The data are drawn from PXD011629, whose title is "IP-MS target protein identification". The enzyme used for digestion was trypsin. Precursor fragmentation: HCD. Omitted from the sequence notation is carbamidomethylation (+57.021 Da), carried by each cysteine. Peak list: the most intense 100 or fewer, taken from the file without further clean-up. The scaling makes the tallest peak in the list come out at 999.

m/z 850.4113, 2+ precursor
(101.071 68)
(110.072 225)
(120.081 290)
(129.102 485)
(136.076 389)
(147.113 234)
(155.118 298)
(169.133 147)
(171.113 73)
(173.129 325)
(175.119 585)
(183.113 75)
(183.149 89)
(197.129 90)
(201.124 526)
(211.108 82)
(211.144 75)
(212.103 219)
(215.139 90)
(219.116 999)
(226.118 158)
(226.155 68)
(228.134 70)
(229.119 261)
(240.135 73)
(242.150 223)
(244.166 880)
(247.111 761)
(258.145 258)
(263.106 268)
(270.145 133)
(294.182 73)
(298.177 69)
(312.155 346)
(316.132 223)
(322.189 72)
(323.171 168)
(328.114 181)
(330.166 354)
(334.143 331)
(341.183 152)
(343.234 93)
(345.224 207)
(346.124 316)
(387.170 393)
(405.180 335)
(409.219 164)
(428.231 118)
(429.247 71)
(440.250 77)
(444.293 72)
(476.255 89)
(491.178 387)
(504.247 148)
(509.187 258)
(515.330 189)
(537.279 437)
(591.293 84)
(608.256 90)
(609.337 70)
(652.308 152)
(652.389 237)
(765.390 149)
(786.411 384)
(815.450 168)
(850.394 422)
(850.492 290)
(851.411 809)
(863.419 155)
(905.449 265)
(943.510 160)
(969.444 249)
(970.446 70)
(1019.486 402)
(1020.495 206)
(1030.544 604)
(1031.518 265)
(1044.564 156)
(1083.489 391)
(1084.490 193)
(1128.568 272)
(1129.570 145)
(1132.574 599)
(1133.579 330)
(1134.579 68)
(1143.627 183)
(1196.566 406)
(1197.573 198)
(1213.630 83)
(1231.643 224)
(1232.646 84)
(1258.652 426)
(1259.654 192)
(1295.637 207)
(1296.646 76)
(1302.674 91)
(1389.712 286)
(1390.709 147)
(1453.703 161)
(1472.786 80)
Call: M[+15.9949]VSAVLNGM[+15.9949]LDQSFR (99%)
Chemical formula: C71H118N20O24S2
Error: +0.7 ppm
Explained intensity: 44%
Bond coverage: 12 of 14
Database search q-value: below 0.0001
Species: Homo sapiens
Order not shown by the fragments: M1-V2, G8-M9
Fragment assignments: 175.119 y1, 322.189 y2, 409.219 y3, 537.279 y4, 652.308 y5, 765.390 y6, 969.444 y8, 1083.489 y9, 1196.566 y10, 1295.637 y11, 1453.703 y13, 247.111 b2, 334.143 b3, 405.180 b4, 504.247 b5, 905.449 y8-CH4SO, 1019.486 y9-CH4SO, 1132.574 y10-CH4SO, 1231.643 y11-CH4SO, 1302.674 y12-CH4SO, 1389.712 y13-CH4SO, 183.113 b2-CH4SO, 270.145 b3-CH4SO, 316.132 b3-H2O, 341.183 b4-CH4SO, 387.170 b4-H2O, 440.250 b5-CH4SO, 219.116 a2, 476.255 a5, 240.135 int(VSA-H2O), 258.145 int(VSA), 101.071 immonium Q, 120.081 immonium F, 970.446 y8 13C, 1020.495 y9-CH4SO 13C, 1084.490 y9 13C, 1133.579 y10-CH4SO 13C, 1134.579 y10-CH4SO 13C2, 1197.573 y10 13C, 1232.646 y11-CH4SO 13C, 1296.646 y11 13C, 1390.709 y13-CH4SO 13C